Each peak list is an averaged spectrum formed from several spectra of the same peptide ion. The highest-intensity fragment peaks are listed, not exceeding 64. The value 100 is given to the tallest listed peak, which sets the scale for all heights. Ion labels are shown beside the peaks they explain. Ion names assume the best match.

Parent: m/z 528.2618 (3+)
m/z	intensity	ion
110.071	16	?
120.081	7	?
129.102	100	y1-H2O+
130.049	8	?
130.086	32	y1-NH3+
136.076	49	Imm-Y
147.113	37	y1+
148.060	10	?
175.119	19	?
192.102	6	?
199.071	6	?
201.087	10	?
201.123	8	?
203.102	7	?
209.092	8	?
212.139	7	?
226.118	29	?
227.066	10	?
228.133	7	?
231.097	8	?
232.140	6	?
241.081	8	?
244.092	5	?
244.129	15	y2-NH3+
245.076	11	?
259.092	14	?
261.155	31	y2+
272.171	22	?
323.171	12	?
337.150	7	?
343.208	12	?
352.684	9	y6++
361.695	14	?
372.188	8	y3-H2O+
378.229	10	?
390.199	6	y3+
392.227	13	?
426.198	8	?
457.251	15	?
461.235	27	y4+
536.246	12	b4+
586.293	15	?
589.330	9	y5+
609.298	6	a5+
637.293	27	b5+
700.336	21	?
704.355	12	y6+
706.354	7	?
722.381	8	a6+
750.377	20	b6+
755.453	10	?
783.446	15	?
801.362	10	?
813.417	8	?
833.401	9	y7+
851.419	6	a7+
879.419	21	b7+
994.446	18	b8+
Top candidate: YTRDTLEDKAENK 99%
PTMs: none; Backbone bonds with an ion: 9 of 12

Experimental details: The sample is from Escherichia coli. Fragmentation was carried out by HCD.